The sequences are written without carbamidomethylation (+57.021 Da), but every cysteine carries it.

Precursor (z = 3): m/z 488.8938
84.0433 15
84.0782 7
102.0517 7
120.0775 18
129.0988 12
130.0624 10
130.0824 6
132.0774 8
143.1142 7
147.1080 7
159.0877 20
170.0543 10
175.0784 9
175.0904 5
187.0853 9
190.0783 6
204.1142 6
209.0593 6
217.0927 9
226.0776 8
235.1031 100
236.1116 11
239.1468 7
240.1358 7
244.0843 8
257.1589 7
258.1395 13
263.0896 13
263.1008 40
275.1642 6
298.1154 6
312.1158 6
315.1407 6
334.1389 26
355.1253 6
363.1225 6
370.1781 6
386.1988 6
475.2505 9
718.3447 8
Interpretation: DFAVWQNEAEQK
Probability correct: 90%
Formula: C65H93N17O22
Error: -5.8 ppm
Intensity explained: 44%
Cleavages seen: 4 of 11
Source protein: Surfactin synthase subunit 2 (srfAB, Q04747)
Taxon: Bacillus subtilis
Precursor neutral mass: 1463.660 Da
Marked peaks:
mz,ion
475.2505,y4
718.3447,y6
263.1008,b2
334.1389,b3
257.1589,y2-H2O
386.1988,y3-H2O
235.1031,a2
84.0433,imm. E-H2O

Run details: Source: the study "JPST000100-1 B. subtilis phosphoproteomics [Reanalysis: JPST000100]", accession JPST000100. Taxonomy: Bacillus subtilis. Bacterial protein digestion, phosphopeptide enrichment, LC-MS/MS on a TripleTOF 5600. The sample: extract: phosphopeptide enrichment. Proteolysis was carried out with trypsin. Spectrometer: TripleTOF 5600.